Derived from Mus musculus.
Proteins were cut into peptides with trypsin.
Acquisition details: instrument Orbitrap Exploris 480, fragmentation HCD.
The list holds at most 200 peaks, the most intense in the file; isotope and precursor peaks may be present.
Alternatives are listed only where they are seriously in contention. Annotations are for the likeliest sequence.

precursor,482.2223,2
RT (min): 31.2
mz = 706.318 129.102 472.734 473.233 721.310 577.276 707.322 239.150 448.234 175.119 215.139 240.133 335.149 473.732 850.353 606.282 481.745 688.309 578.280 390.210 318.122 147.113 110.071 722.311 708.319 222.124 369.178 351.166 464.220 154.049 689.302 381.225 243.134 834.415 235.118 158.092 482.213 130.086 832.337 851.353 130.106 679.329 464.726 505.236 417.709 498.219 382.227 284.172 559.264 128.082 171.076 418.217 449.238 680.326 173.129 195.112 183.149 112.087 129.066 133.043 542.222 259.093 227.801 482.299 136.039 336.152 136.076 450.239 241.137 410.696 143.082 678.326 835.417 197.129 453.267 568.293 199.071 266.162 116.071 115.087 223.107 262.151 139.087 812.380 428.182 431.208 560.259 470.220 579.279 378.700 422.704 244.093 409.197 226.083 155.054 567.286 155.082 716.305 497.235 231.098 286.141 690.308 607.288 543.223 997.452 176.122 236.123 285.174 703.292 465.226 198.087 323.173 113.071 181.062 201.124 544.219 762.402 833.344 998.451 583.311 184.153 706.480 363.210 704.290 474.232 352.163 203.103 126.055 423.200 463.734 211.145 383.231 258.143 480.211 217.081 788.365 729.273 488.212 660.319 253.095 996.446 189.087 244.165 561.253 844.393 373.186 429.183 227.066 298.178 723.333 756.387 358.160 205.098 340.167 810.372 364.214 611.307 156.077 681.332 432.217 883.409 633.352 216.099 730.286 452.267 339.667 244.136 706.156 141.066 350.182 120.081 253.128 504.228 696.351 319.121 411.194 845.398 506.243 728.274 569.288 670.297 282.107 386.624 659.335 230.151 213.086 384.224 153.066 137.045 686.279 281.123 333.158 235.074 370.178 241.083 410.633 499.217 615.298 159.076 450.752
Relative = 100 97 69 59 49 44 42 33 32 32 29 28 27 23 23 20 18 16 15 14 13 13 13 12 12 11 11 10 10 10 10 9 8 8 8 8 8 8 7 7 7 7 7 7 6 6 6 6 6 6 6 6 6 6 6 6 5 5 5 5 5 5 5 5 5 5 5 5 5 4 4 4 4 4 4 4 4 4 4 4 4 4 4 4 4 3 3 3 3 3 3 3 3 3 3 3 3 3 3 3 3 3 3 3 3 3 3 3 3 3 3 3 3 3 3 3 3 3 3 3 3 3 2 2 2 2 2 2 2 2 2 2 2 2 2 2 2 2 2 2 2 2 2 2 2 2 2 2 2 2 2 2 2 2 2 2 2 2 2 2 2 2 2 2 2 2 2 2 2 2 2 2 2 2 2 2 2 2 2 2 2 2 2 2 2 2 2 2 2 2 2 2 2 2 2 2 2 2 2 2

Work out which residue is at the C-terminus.
The residue is arginine (R).

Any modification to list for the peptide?
Modifications to report: none.

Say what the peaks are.
175.12 is y1 +R; 262.15 is y2 +S; 390.21 is y3 +Q; 505.24 is y4 +D; 606.28 is y5 +T; 721.31 is y6 +D; 850.35 is y7 +E; 243.13 is b2 +LE; 358.16 is b3 +D; 158.09 is y1-NH3; 373.19 is y3-NH3; 488.21 is y4-NH3; 832.34 is y7-H2O; 215.14 is a2; 112.09 is imm(R-NH3); 176.12 is y1 13C; 244.14 is b2 13C; 506.24 is y4 13C; 607.29 is y5 13C; 722.31 is y6 13C; 833.34 is y7-H2O 13C; 851.35 is y7 13C

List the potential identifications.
{"LEDTDQSR": "99%"}

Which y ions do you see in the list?
y1, y2, y3, y4, y5, y6 and y7.

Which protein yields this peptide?
Nondiscriminating glutamyl-tRNA synthetase EARS2, mitochondrial (Ears2, Q9CXJ1), residues 75 to 82.

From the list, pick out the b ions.
b2 and b3.